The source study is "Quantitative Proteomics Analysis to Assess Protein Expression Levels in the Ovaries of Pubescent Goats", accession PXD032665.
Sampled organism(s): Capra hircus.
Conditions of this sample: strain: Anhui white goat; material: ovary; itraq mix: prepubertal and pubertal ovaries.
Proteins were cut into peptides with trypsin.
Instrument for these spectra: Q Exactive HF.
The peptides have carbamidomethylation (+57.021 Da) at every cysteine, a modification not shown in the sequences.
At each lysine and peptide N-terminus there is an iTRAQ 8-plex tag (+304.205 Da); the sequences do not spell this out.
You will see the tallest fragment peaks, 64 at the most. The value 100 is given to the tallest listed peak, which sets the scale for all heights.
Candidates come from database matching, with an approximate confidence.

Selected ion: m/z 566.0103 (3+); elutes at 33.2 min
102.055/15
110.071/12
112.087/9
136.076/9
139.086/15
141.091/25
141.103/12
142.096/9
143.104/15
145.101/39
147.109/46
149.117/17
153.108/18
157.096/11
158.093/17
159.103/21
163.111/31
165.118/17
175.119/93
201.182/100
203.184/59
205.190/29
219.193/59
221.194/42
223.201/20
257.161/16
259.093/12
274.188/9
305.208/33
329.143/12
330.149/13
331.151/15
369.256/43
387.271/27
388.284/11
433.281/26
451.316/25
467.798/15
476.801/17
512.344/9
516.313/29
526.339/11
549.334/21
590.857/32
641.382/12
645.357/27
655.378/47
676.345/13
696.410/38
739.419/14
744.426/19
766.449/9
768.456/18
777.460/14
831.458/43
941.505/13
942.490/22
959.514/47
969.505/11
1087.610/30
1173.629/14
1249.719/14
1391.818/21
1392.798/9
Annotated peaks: y1 +R at 175.119, y2 +V at 274.188, y3 +I at 387.271, y4 +E at 516.313, y5 +E at 645.357, y6 +V at 744.426, y7 +S at 831.458, y8 +Q at 959.514, b1 2+ +K at 369.256, b3 2+ +QS at 476.801, b4 2+ +V at 526.339, b5 2+ +E at 590.857, b6 2+ +E at 655.378, y1-NH3 at 158.093, y2-NH3 at 257.161, y8-H2O at 941.505, y8-NH3 at 942.490, b3-H2O 2+ at 467.798, Imm-E at 102.055, Imm-R-NH3 at 112.087
Peptide: KQSVEEIVR (confident, 99%)
PTMs: only the fixed ones
Calculated monoisotopic mass: 1695.0140 Da
Cleavages seen: 8 of 8
Neutral mass: 1695.009 Da